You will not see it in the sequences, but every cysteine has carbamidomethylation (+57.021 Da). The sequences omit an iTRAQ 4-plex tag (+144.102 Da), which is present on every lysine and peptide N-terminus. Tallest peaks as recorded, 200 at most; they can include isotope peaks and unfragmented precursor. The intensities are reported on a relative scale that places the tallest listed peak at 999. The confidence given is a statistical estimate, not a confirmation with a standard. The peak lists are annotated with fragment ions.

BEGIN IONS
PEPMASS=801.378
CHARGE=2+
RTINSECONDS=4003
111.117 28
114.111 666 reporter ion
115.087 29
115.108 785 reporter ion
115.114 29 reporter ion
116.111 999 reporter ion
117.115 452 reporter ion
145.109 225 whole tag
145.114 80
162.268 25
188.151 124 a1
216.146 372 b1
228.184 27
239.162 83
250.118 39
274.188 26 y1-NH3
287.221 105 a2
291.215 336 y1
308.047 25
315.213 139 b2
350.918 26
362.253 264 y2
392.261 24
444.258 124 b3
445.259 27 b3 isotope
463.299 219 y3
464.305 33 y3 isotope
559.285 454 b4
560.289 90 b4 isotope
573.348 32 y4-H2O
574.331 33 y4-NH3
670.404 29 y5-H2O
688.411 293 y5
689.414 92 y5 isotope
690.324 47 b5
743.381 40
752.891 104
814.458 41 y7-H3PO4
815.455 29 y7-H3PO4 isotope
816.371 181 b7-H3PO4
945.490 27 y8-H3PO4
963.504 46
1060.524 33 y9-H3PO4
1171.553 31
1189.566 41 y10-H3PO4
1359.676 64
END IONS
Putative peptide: AVEDMGS(+79.97)PQTAK
Estimated probability: 99%
PTMs: phosphorylation on S7
Theoretical neutral mass: 1600.7412 Da
Matched intensity: 90%
Cleavages seen: 9 of 11
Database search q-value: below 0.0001
Source protein: Clustered mitochondria protein homolog (Cluh, Q5SW19)
Protein's organism: Mus musculus
Measured neutral mass: 1600.741 Da
Residues the ladder does not order: G6-S7, P8-Q9

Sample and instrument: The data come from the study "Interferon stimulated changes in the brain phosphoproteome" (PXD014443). The sample derives from Mus musculus. Experimental condition: material: primary astrocytes; extract: singly phosphorylated peptides; fraction: 2. Protease used: trypsin. Instrument of acquisition: Q Exactive.